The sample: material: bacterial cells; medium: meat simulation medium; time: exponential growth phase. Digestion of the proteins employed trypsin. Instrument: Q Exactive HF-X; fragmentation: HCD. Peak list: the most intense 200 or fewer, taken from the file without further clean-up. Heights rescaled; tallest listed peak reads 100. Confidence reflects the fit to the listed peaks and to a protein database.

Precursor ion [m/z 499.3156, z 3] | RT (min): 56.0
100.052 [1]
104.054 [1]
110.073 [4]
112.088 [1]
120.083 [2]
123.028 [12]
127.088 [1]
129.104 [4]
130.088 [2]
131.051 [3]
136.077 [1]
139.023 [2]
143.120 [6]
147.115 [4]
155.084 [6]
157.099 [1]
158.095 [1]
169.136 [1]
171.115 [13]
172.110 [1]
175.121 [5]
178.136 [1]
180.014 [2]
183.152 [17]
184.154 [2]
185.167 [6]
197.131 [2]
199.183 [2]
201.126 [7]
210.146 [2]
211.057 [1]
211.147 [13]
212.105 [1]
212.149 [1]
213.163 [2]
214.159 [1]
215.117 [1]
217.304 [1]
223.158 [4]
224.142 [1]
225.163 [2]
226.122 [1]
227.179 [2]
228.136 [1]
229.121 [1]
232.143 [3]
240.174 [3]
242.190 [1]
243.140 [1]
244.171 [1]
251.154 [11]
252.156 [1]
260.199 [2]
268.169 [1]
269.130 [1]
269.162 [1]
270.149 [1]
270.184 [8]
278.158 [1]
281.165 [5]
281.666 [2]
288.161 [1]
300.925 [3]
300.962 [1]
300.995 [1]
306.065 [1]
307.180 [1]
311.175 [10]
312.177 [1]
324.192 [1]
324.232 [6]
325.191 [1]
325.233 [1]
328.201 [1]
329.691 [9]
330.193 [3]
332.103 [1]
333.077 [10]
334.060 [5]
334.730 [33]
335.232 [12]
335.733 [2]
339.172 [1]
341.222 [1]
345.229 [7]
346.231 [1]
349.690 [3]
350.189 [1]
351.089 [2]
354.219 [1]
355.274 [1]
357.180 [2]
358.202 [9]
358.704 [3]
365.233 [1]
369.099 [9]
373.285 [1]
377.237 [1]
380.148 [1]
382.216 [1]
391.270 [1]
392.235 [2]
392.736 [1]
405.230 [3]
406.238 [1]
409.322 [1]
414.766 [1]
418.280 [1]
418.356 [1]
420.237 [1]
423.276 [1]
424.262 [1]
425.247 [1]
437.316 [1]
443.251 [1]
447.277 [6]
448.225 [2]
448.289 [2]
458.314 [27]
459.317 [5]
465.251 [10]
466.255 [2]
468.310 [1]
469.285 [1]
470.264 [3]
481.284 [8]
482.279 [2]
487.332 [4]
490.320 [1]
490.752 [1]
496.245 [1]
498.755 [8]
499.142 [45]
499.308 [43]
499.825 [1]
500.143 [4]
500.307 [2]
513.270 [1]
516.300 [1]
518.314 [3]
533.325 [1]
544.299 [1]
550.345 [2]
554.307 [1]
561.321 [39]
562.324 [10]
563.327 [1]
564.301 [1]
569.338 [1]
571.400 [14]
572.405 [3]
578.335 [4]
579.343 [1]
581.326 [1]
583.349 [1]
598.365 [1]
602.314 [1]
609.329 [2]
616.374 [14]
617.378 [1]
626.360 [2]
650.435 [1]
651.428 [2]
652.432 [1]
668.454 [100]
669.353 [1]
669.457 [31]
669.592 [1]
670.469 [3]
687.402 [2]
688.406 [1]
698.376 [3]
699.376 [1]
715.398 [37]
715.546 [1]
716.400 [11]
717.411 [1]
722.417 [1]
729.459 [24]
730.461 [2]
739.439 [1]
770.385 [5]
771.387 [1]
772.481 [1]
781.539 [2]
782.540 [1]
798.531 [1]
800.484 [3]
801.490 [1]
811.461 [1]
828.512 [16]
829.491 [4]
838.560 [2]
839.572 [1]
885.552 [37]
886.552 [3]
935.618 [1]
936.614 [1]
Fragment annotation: 110.073 is Imm-H, 112.088 is Imm-R-NH3, 127.088 is internal-PG-CO, 155.084 is internal-PG, 158.095 is y1-NH3, 169.136 is internal-PV-CO, 175.121 is y1, 183.152 is internal-LP-CO, 184.154 is internal-LP-CO M+1, 197.131 is internal-PV, 199.183 is internal-LL-CO, 211.147 is internal-LP, 212.105 is internal-NP, 212.149 is internal-LP M+1, 215.117 is y2-NH3, 223.158 is a2, 224.142 is b4++, 227.179 is internal-LL, 232.143 is y2, 251.154 is b2, 252.156 is b2 M+1, 268.169 is internal-PGI, 269.130 is internal-NPG, 281.165 is b5++, 281.666 is b5++ M+1, 311.175 is internal-PVN, 312.177 is internal-PVN M+1, 324.232 is internal-IPL, 325.233 is internal-IPL M+1, 328.201 is y3-NH3, 329.691 is b6++, 330.193 is b6++ M+1, 334.730 is y6++, 335.232 is y6++ M+1, 335.733 is y6++ M+2, 345.229 is y3, 346.231 is y3 M+1, 349.690 is b7-NH3++, 350.189 is b7-NH3++ M+1, 358.202 is b7++, 358.704 is b7++ M+1, 382.216 is internal-NPGI, 391.270 is y7++, 424.262 is internal-LPVN, 437.316 is internal-IPLL, 447.277 is b4, 458.314 is y4, 459.317 is y4 M+1, 465.251 is internal-PVNPG, 466.255 is internal-PVNPG M+1, 468.310 is y9++, 533.325 is a5, 544.299 is b5-NH3, 561.321 is b5, 562.324 is b5 M+1, 563.327 is b5 M+2, 571.400 is y5, 572.405 is y5 M+1, 578.335 is internal-PVNPGI, 579.343 is internal-PVNPGI M+1, 651.428 is y6-NH3, 652.432 is y6-NH3 M+1, 668.454 is y6, 669.457 is y6 M+1, 687.402 is a7, 688.406 is a7 M+1, 698.376 is b7-NH3, 699.376 is b7-NH3 M+1, 715.398 is b7, 716.400 is b7 M+1, 781.539 is y7, 782.540 is y7 M+1, 811.461 is b8-NH3, 838.560 is y8, 935.618 is y9, 936.614 is y9 M+1
Peptide call: HLPVNPGIPLLIGR, probability 99%
Monoisotopic mass: 1494.9035 Da | Cleavages seen: 11 of 13 | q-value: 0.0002 | Species: Carnobacterium maltaromaticum | Measured neutral mass: 1494.925 Da | Residues whose order the peaks leave open: H1-L2, P3-V4
Likely co-fragmented peptide: IGVIENLLK, charge 2, m/z 499.82; its peaks: 147.115 is y1, 171.115 is b2, 260.199 is y2, 270.184 is b3, 373.285 is y3, 487.332 is y4, 616.374 is y5, 626.360 is b6, 729.459 is y6, 739.439 is b7, 885.552 is y8